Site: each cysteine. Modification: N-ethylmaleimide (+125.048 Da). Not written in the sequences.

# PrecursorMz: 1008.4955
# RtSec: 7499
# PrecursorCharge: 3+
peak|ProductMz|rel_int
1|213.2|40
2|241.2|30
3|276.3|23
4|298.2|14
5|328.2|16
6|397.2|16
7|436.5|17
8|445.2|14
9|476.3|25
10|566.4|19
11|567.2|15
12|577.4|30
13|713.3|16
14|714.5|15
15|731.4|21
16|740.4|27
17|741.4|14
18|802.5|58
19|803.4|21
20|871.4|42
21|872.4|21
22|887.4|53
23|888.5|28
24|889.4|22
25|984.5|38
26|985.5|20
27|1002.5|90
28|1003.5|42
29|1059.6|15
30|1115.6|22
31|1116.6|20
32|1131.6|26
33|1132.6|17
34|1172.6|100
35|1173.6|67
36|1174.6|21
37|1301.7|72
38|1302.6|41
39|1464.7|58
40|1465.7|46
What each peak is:
- y_2, 276.3
- y_4, 476.3
- y_5, 577.4
- y_6, 740.4
- y_7, 887.4
- y_9, 1115.6
- y_10, 1172.6
- y_11, 1301.7
- y_12, 1464.7
- b_2, 241.2
- b_3, 328.2
- b_7, 731.4
- b_8, 802.5
- b_9++, 445.2
- b_11, 1131.6
- b_11++, 566.4
- b_4-H2O, 397.2
- b_7-H2O, 713.3
- b_9-H2O, 871.4
- a_2, 213.2
- b_10-H2O or y_8-H2O, 984.5
- y_8 or b_10, 1002.5
- y_6 13C, 741.4
- b_8 13C, 803.4
- y_7 13C, 888.5
- b_11 13C, 1132.6
- y_10 13C, 1173.6
- y_11 13C, 1302.6
- y_12 13C, 1465.7
Shortlist: {"(+26)-TLSSSTQASIEIDSLYEGIDFYTSITR": "75%"}
Observed mass: 3022.465 Da

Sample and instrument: Species listed for the study: Homo sapiens and Mus musculus. Recorded for this sample: extract: in-gel tryptic digest. Digestion of the proteins employed trypsin. For these measurements the instrument was Orbitrap Fusion Lumos and fragmentation was done by HCD. Fragment m/z values are accurate only to about 0.5.